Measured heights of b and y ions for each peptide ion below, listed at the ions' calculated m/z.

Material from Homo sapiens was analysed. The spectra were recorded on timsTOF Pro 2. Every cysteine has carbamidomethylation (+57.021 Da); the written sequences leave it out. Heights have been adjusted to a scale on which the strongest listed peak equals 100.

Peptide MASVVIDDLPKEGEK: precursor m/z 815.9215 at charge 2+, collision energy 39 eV
290.1169  50 = b3, 488.2537  48 = b5, 601.3378  55 = b6, 687.3672  73 = y6, 716.3647  68 = b7, 800.4512  43 = y7,
831.3917  32 = b8, 915.4782  32 = y8, 1030.5051  100 = y9, 1143.5892  56 = y10, 1242.6576  51 = y11, 1298.6660  38 = b12,
1341.7261  28 = y12

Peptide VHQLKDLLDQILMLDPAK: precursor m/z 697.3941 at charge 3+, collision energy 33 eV
315.2027  63 = y3, 365.1932  57 = b3, 417.7452  67 = b7²⁺, 531.8007  100 = b9²⁺, 543.3137  72 = y5, 595.8300  55 = b10²⁺,
606.3722  78 = b5, 674.3542  49 = y6, 774.4343  75 = b13²⁺, 787.4382  46 = y7, 834.4832  80 = b7, 900.5223  53 = y8,
927.5239  86 = y16²⁺, 1028.5809  39 = y9, 1190.6528  33 = b10

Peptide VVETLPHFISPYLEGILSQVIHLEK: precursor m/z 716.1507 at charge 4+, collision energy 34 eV
138.5813  6 = y2²⁺, 276.1554  54 = y2, 328.1867  95 = b3, 433.7584  85 = y7²⁺, 477.2744  82 = y8²⁺, 526.2984  84 = y4,
533.8164  75 = y9²⁺, 610.8373  57 = b11²⁺, 618.8691  95 = y11²⁺, 639.3712  57 = b6, 639.3824  51 = y5, 683.3904  60 = y12²⁺,
692.3690  92 = b12²⁺, 738.4509  100 = y6, 748.9110  52 = b13²⁺, 776.4301  53 = b7, 841.9431  63 = b15²⁺, 866.5094  29 = y7,
869.9905  58 = y15²⁺, 898.4851  53 = b16²⁺, 923.4985  63 = b8, 953.5414  35 = y8, 1043.5828  46 = y18²⁺, 1066.6255  97 = y9,
1112.1123  39 = y19²⁺, 1123.6146  9 = b10, 1160.6387  65 = y20²⁺, 1236.7311  51 = y11, 1365.7737  35 = y12, 1478.8577  33 = y13

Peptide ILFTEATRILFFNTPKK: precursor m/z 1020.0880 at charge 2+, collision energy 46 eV
372.2605  89 = y3, 473.3082  100 = y4, 587.3511  60 = y5, 734.4196  32 = y6, 776.4189  87 = b7, 881.4880  70 = y7,
1158.6881  10 = b10, 1665.9323  89 = y14

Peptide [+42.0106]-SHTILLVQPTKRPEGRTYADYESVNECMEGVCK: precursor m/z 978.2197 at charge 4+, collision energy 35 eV
368.1565  64 = b3, 463.2333  40 = y4, 481.2405  100 = b4, 594.3246  38 = b5, 707.4086  49 = b6, 934.5356  50 = b8

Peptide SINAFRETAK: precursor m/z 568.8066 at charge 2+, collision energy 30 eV
448.2402  66 = y4, 604.3413  80 = y5, 689.3729  89 = b6, 751.4097  34 = y6, 822.4468  38 = y7, 919.4632  100 = b8,
936.4897  58 = y8, 990.5003  59 = b9

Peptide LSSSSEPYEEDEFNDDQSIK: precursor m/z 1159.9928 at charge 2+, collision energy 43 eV
462.2195  78 = b5, 475.2875  75 = y4, 591.2620  100 = b6, 819.3843  58 = y7, 851.3781  75 = b8, 966.4527  83 = y8,
980.4207  34 = b9, 1095.4952  37 = y9, 1109.4634  40 = b10, 1210.5222  96 = y10, 1224.4902  34 = b11, 1339.5648  70 = y11,
1500.6013  88 = b13, 1614.6442  36 = b14

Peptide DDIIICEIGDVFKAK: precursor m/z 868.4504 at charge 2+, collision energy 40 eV
231.0612  43 = b2, 344.1452  100 = b3, 457.2293  98 = b4, 493.3133  44 = y4, 570.3134  69 = b5, 592.3817  37 = y5,
707.4086  28 = y6, 730.3440  35 = b6, 764.4301  52 = y7, 859.3866  38 = b7, 877.5142  70 = y8, 972.4706  27 = b8,
1006.5568  39 = y9, 1144.5190  18 = b10, 1166.5874  21 = y10, 1279.6715  27 = y11, 1390.6559  32 = b12, 1392.7555  11 = y12,
1505.8396  4 = y13, 1589.7880  16 = b14

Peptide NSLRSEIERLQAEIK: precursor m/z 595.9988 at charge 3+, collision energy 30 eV
260.1969  43 = y2, 471.2674  31 = b4, 614.8484  49 = y10²⁺, 687.3420  28 = b6, 699.3784  48 = b12²⁺, 701.4192  46 = y6,
763.8997  100 = b13²⁺, 800.4261  37 = b7, 820.4418  38 = b14²⁺, 857.5203  67 = y7, 986.5629  33 = y8

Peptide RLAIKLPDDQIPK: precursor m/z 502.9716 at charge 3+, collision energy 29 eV
244.1656  38 = y2, 270.1924  4 = b2, 341.2296  14 = b3, 348.2500  25 = b6²⁺, 357.2496  5 = y3, 396.7763  7 = b7²⁺,
406.7111  47 = y7²⁺, 454.2898  11 = b8²⁺, 454.3136  86 = b4, 463.2531  7 = y8²⁺, 485.3082  9 = y4, 511.8033  16 = b9²⁺,
527.3006  7 = y9²⁺, 575.8326  18 = b10²⁺, 582.4086  93 = b5, 600.3351  7 = y5, 632.3746  17 = b11²⁺, 695.4927  37 = b6,
715.3621  24 = y6, 812.4149  100 = y7, 907.5724  3 = b8, 925.4989  12 = y8, 1022.5993  7 = b9, 1053.5939  9 = y9,
1150.6578  11 = b10, 1166.6780  5 = y10, 1263.7419  4 = b11

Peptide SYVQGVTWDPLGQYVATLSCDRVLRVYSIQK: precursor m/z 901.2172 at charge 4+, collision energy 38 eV
251.1026  64 = b2, 350.1711  60 = b3, 369.2133  34 = y6²⁺, 478.2296  61 = b4, 535.2511  84 = b5, 634.3195  100 = b6,
735.3672  54 = b7, 919.5013  36 = y15²⁺, 921.4465  29 = b8, 955.0198  58 = y16²⁺, 1036.4734  29 = b9, 1150.1150  69 = y19²⁺,
1178.6257  67 = y20²⁺, 1246.6102  49 = b11, 1283.6941  42 = y22²⁺, 1434.2473  65 = y24²⁺

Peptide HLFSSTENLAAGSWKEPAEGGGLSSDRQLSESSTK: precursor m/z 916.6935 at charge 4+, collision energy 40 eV
251.1503  98 = b2, 440.2245  8 = y8²⁺, 485.2507  81 = b4, 638.2991  70 = y6, 751.3832  100 = y7, 802.3730  72 = b7,
879.9259  69 = b16²⁺, 904.9347  77 = y18²⁺, 916.4159  59 = b8, 953.4611  67 = y19²⁺, 1017.9824  92 = y20²⁺, 1028.4922  65 = b19²⁺,
1029.5000  50 = b9, 1082.0298  76 = y21²⁺, 1100.5371  8 = b10, 1171.5742  40 = b11, 1282.6147  69 = y25²⁺, 1501.7070  40 = b14,
1590.2581  8 = y31²⁺

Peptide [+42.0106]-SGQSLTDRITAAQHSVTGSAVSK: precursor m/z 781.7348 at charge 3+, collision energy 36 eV
486.7591  72 = y10²⁺, 548.3038  30 = y6, 550.7884  100 = y11²⁺, 586.7990  36 = b11²⁺, 622.3175  67 = b12²⁺, 649.3515  48 = y7,
748.4199  54 = y8, 754.8762  50 = b14²⁺, 798.3923  42 = b15²⁺, 806.9419  54 = y16²⁺, 835.4520  21 = y9, 847.9265  68 = b16²⁺,
898.4503  30 = b17²⁺, 972.5109  42 = y10, 1000.5058  29 = b9, 1005.9956  53 = b20²⁺, 1055.5298  78 = b21²⁺, 1099.0458  62 = b22²⁺,
1172.5906  36 = b11, 1242.6437  38 = y13, 1371.6863  15 = b13, 1508.7452  22 = b14